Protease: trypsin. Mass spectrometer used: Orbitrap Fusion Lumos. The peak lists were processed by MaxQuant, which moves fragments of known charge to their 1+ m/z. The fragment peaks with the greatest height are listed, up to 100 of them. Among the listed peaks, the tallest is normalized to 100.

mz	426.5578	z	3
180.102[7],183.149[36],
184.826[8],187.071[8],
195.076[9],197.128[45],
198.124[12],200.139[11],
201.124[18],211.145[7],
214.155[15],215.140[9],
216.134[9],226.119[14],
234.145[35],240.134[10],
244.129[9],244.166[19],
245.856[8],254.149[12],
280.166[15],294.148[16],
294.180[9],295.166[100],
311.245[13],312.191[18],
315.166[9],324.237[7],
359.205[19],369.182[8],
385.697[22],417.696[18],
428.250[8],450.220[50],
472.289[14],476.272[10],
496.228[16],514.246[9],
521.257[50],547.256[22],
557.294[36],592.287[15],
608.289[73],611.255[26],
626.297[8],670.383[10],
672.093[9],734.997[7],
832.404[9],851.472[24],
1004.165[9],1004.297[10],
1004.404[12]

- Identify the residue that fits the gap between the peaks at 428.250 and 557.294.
  The distance between the peaks is 129.044, which fits the residue mass of glutamate (E), 129.043.

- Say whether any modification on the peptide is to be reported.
  No reportable modification.

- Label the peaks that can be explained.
  y2 234.145 | y4 450.220 | y5 521.257 | y6 608.289 | b2 200.139 | b3 315.166 | b4 428.250 | b5 557.294 | b6 670.383 | y2-H2O 216.134 | y8-H2O 832.404 | b10-NH3^2 514.246

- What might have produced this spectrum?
  1. AKDIEISASESK: confident

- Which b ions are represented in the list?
  b2, b3, b4, b5 and b6.